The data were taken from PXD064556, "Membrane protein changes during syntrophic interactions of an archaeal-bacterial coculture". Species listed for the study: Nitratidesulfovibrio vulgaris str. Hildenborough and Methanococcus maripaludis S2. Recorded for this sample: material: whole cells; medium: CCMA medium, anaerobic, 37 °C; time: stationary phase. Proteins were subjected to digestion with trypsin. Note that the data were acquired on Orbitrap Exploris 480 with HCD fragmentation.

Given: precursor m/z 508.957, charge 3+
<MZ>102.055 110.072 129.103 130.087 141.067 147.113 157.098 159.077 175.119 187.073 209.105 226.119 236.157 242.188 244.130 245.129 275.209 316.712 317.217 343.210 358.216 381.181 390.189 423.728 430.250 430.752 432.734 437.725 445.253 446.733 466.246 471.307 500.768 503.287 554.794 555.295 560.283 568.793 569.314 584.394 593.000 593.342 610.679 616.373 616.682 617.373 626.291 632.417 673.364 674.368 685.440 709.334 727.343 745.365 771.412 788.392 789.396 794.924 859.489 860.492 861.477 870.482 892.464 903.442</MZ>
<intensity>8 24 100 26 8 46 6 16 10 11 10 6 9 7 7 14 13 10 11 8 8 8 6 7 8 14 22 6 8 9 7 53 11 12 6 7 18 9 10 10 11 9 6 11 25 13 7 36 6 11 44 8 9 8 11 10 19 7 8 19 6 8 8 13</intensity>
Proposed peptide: NPQTGQTITIPARK (99%)
Intensity explained: 36%; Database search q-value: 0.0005; Source protein: DNA-binding protein HU (hup-4, Q725K7); Protein's organism: Nitratidesulfovibrio vulgaris; Measured neutral mass: 1523.849 Da; Order taken from the database: N1-Q6, P11-R13
What each peak is: 129.10 y1-H2O, 130.09 y1-NH3, 147.11 y1, 236.16 y4++, 471.31 y4, 503.29 p-NH3+++, 584.39 y5, 626.29 b6, 685.44 y6, 709.33 b7-H2O, 727.34 b7
Likely interfering peptide: LNDIDNVGR (2+, m/z 508.27): 175.12 y1, 445.25 y4, 560.28 y5, 673.36 y6, 788.39 y7